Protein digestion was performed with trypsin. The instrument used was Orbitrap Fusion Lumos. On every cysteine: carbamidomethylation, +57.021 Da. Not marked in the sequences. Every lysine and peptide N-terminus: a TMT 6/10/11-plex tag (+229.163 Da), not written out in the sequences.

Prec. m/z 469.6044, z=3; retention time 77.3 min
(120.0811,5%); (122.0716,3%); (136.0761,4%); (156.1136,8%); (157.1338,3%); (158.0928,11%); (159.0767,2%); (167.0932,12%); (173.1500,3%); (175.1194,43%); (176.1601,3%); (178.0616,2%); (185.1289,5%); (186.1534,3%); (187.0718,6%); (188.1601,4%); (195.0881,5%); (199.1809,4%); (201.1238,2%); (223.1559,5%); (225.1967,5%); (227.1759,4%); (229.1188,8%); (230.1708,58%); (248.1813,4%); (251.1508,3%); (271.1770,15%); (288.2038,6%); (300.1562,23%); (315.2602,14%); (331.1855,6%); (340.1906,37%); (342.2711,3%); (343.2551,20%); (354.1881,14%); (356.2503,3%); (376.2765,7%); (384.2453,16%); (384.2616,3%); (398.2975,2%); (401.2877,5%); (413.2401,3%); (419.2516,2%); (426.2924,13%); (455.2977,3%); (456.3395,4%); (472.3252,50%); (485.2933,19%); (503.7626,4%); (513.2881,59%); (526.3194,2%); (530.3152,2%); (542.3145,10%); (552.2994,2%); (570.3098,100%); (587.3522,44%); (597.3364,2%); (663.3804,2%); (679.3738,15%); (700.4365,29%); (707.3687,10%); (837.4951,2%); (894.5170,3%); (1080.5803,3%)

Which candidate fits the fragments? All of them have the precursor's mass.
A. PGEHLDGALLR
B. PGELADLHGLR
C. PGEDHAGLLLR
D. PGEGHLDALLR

Option D, PGEGHLDALLR. Series b and y, matched ions: 9 for A, 6 for B, 8 for C and 16 for D.

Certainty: 0.99
Matched peaks: int AL-CO (157.1338); y1-NH3 (158.0928); int GE-CO (159.0767); int GH-CO (167.0932); y1 (175.1194); int AL (185.1289); int GE (187.0718); int GH (195.0881); int LL-CO (199.1809); int LD-CO (201.1238); int HL-CO (223.1559); int LL (227.1759); int LD (229.1188); tag ion (230.1708); int HL (251.1508); y2-NH3 (271.1770); y2 (288.2038); int LDA (300.1562); b5²⁺ (354.1881); a2 (356.2503); b2 (384.2453); y3-NH3 (384.2616); y3 (401.2877); int LDAL (413.2401); y7²⁺ (419.2516); y4-NH3 (455.2977); y4 (472.3252); a3 (485.2933); b8²⁺ (503.7626); b3 (513.2881); a4 (542.3145); b4-H2O (552.2994); b4 (570.3098); y5 (587.3522); a5 (679.3738); y6 (700.4365); b5 (707.3687); y7 (837.4951); y8 (894.5170); y10 (1080.5803)